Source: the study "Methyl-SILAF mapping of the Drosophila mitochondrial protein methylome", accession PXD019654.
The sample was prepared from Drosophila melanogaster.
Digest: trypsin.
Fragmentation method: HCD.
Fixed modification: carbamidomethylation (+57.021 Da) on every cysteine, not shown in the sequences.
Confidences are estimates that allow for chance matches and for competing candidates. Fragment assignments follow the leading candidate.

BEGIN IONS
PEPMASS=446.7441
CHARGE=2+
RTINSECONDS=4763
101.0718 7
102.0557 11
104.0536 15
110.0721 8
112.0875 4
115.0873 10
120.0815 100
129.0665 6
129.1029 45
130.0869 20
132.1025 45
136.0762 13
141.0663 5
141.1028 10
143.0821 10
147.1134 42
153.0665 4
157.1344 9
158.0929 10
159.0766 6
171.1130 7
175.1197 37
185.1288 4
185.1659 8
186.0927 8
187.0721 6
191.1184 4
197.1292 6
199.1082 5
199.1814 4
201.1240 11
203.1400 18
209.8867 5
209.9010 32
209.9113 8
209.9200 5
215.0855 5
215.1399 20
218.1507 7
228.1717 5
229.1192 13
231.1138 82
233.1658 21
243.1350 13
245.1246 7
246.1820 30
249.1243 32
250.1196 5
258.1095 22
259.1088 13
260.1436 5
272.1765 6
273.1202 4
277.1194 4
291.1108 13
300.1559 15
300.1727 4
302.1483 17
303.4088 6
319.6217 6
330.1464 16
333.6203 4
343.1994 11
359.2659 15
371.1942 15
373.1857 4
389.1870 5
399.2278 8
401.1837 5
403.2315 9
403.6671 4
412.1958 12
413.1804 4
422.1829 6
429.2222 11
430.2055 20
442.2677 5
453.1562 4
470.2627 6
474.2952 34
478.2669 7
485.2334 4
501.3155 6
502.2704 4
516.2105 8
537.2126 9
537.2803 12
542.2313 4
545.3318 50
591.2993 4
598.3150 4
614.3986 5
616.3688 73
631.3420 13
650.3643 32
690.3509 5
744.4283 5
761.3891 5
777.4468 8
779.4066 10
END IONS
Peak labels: {"a1": 102.0557, "imm(F)": 120.0815, "y1-H2O": 129.1029, "y1-NH3": 130.0869, "y1": 147.1134, "y2-H2O": 228.1717, "y2": 246.1820, "a2": 249.1243, "internal AAD": 258.1095, "b2-H2O": 259.1088, "b2": 277.1194, "internal ADI": 300.1559, "y6-NH3²⁺": 300.1727, "b3-H2O": 330.1464, "y3": 359.2659, "internal AADI": 371.1942, "internal ADIV": 399.2278, "b4-H2O": 401.1837, "y4": 474.2952, "b5-H2O": 516.2105, "y5": 545.3318, "y6": 616.3688}
Putative peptide: EFAADIVK (secure, 99%)
Mods: none
Molecular formula: C41H65N9O13
Matched intensity: 41%
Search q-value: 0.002
Precursor neutral mass: 891.474 Da
Stretches of unproven order: E1-F2